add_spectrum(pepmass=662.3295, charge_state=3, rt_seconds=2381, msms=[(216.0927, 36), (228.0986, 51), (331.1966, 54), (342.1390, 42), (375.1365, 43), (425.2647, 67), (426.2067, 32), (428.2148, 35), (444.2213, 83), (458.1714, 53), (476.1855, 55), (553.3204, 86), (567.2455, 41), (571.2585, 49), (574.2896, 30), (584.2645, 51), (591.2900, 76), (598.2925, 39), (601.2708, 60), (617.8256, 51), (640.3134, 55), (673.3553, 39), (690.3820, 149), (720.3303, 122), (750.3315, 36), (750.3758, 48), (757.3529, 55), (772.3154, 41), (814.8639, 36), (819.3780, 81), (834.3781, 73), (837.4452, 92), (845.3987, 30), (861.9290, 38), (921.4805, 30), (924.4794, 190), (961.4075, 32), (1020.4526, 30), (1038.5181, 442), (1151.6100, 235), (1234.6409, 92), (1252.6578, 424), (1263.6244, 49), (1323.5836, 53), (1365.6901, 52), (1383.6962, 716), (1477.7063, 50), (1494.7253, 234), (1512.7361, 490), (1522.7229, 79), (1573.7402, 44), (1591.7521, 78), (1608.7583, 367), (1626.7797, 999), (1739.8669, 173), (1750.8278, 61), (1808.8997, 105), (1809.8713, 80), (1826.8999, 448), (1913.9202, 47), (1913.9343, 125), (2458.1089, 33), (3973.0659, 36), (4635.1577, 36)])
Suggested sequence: ASSINEMTLNSFHQHIR
Conf.: 50%
Lower-ranked matches: ASSINEMTINSFHQHIR 50%
The sequence fits with Ile and with Leu.
Measured neutral mass: 1983.967 Da
What each peak is (first sequence): {"425.2647": "y3", "553.3204": "y4", "690.3820": "y5", "837.4452": "y6", "924.4794": "y7", "1038.5181": "y8", "1151.6100": "y9", "1252.6578": "y10", "1383.6962": "y11", "1512.7361": "y12", "1626.7797": "y13", "1739.8669": "y14", "1826.8999": "y15", "1913.9343": "y16", "673.3553": "y5-NH3", "1234.6409": "y10-H2O", "617.8256": "y10-H2O++", "1365.6901": "y11-H2O", "1494.7253": "y12-H2O", "1608.7583": "y13-H2O", "861.9290": "y14-NH3++", "1808.8997": "y15-H2O", "1809.8713": "y15-NH3", "228.0986": "b3-H2O", "584.2645": "b6-H2O", "375.1365": "internal-NEM"}

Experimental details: Organism of origin: Adineta vaga. Conditions of this sample: material: whole animal soluble protein extract. Digestion was done with trypsin. Instrument used: timsTOF Pro.